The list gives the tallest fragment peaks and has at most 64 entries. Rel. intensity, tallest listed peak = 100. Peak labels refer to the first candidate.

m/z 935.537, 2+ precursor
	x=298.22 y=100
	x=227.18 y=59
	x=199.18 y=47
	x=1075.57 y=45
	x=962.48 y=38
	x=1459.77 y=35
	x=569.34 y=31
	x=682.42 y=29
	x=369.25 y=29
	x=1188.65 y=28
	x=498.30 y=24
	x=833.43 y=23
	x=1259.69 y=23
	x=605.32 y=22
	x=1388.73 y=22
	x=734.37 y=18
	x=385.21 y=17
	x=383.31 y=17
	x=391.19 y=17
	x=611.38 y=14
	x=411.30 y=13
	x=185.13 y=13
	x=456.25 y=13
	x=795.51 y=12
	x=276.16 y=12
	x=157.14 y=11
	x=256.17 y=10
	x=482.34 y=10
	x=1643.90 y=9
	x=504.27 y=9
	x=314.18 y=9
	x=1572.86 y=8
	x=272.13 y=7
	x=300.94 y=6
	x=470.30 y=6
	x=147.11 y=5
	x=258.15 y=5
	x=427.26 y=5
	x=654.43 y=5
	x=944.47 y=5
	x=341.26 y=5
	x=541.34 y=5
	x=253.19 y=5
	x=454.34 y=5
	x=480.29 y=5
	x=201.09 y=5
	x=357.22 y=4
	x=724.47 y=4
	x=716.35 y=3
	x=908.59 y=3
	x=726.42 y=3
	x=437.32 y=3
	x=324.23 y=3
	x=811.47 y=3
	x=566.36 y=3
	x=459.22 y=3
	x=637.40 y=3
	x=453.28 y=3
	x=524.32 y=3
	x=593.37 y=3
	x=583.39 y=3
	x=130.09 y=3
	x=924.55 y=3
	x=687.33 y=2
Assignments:
* 147.11 = y1
* 276.16 = y2
* 391.19 = y3
* 504.27 = y4
* 605.32 = y5
* 734.37 = y6
* 833.43 = y7
* 962.48 = y8
* 1075.57 = y9
* 1188.65 = y10
* 1259.69 = y11
* 1388.73 = y12
* 1459.77 = y13
* 1572.86 = y14
* 1643.90 = y15
* 227.18 = b2
* 298.22 = b3
* 411.30 = b4
* 482.34 = b5
* 611.38 = b6
* 682.42 = b7
* 795.51 = b8
* 908.59 = b9
* 130.09 = y1-NH3
* 258.15 = y2-H2O
* 716.35 = y6-H2O
* 944.47 = y8-H2O
* 593.37 = b6-H2O
* 199.18 = a2
* 383.31 = a4
* 454.34 = a5
* 583.39 = a6
* 654.43 = a7
* 157.14 = int IA-CO
* 185.13 = int IA
* 201.09 = int AE
* 256.17 = int AIA
* 272.13 = int AEA
* 314.18 = int IAE
* 369.25 = int IAIA
* 385.21 = int AIAE
* 427.26 = int EALL
* 459.22 = int EVET
Likeliest peptide: LIAIAEALLEVETLDEK (prob. 99%)
Calculated mass: 1869.0347 Da; Explained intensity: 85%; Cleavages seen: 15 of 16; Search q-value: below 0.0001; Neutral mass: 1869.059 Da; Stretches of unproven order: none

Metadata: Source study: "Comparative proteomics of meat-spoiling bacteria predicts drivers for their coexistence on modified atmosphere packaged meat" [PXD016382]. Sample details: material: bacterial cells; medium: meat simulation medium; time: exponential growth phase. The protease used was trypsin. The peptide ions were fragmented by HCD; the mass spectrometer was Q Exactive HF-X.